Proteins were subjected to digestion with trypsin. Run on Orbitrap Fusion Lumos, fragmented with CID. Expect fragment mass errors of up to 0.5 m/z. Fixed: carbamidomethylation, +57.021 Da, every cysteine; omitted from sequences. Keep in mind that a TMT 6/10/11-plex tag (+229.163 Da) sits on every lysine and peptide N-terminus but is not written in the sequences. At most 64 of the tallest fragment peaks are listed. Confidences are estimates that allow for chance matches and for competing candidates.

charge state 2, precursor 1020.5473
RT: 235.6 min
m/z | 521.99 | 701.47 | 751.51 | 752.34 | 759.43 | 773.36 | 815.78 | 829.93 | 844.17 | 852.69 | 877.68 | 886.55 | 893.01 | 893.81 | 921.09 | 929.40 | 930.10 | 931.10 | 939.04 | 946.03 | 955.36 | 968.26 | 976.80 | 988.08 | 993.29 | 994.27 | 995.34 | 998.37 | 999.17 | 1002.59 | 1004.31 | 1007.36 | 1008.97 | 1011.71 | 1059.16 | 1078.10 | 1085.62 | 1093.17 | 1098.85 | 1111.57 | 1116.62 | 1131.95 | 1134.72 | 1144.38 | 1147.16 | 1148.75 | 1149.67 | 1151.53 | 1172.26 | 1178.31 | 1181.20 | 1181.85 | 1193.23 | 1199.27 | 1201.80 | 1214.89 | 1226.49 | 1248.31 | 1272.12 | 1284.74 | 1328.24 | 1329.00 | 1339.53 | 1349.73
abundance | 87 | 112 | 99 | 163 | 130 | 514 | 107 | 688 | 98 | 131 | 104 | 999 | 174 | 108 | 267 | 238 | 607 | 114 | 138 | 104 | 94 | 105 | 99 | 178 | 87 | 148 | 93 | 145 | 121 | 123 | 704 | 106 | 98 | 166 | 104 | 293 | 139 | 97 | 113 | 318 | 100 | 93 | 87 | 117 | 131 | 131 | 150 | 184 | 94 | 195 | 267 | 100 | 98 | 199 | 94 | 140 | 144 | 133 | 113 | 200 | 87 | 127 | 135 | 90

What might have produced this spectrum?
TIQELDRFANQILSY 0.99

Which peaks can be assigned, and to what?
b13²⁺	886.55
b12²⁺	829.93
b14²⁺	930.10
b11²⁺	773.36
y9	1111.57
b6	929.40
precursor-H2O²⁺	1011.71
y10	1226.49
b7	1085.62
y11	1339.53
b4	701.47
y8	955.36